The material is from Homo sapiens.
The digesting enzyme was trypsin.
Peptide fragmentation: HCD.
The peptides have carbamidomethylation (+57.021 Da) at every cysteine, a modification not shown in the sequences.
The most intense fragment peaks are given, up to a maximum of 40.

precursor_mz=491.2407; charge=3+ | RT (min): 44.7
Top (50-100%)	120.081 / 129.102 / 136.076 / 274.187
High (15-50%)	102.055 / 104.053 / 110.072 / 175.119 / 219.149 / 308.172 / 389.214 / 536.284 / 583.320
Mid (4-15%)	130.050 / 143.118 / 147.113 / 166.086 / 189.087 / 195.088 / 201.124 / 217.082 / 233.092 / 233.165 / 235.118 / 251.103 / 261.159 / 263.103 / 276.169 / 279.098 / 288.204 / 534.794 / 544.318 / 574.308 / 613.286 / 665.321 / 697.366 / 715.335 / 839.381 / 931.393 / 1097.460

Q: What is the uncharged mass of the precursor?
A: 1470.700 Da [(m/z − 1.00728) × 3].

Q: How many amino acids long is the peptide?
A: 12 amino acid residues.

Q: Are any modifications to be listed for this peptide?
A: None.

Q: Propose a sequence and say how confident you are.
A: VFKEESSEFDVR
Reliability: 0.99

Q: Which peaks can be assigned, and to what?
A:
175.119	y1
274.187	y2
389.214	y3
536.284	y4
665.321	y5
839.381	y7
1097.460	y9
613.286	y10^2
219.149	a2
189.087	internal ES-CO
217.082	internal ES
263.103	internal FD
276.169	internal FK
102.055	Imm-E
120.081	Imm-F

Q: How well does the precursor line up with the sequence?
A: The error is +0.8 ppm relative to the theoretical m/z of 491.2403.